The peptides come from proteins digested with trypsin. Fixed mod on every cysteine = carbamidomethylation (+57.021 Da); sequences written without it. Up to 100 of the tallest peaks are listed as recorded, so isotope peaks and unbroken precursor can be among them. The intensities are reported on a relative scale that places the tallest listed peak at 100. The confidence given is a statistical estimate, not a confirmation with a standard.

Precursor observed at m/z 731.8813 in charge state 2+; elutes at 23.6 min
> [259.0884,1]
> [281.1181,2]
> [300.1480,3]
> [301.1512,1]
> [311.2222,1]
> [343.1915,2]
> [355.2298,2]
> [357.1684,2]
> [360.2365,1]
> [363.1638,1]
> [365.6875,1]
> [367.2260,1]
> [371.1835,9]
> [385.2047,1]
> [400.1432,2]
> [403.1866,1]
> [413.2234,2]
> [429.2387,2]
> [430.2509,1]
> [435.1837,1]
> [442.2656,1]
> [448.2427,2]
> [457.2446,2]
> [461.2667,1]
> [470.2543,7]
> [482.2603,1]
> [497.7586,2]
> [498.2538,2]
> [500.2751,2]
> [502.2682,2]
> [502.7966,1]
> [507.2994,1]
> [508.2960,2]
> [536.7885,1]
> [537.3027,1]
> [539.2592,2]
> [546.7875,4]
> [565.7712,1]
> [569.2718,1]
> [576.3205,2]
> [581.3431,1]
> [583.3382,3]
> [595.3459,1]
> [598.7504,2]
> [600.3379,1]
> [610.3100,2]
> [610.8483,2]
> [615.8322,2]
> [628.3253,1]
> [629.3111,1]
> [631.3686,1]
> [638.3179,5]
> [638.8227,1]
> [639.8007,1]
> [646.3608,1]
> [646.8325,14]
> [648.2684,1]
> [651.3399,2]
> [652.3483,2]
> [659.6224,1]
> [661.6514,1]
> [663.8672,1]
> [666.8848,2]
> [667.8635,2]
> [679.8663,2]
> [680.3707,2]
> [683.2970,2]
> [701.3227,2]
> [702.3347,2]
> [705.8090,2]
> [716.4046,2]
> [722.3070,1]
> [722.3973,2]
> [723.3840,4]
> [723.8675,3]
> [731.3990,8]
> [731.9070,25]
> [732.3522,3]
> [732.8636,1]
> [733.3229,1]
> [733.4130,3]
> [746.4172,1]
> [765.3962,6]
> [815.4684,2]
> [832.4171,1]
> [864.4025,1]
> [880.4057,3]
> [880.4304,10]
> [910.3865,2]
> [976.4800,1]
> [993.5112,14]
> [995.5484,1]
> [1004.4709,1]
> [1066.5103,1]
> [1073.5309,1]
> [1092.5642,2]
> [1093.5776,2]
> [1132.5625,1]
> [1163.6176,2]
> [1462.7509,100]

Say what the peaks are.
360.24 [y3 +GKR] | 507.30 [y4 +F] | 765.40 [y7 +NGS] | 880.43 [y8 +D] | 993.51 [y9 +I] | 1092.56 [y10 +V] | 546.79 [y10++] | 1163.62 [y11 +A] | 646.83 [y12++ +E] | 470.25 [b5] | 583.34 [b6 +I] | 576.32 [y5-H2O] | 976.48 [y9-NH3] | 638.32 [y12-NH3++] | 442.27 [a5] | 723.38 [precursor-NH3++] | 1462.75 [precursor] | 638.82 [y12-NH3++ M+1]

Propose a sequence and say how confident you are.
AVEAVIDNGSFGKR
Reliability: confident, 99%

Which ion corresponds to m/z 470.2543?
mz=470.2543; ion=b5; description=the first 5 residues (AVEAV), charge 1+

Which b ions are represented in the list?
b5 and b6.

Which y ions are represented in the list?
y3, y4, y7, y8, y9, y10, y11 and y12.

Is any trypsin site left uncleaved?
1 skipped, after K13.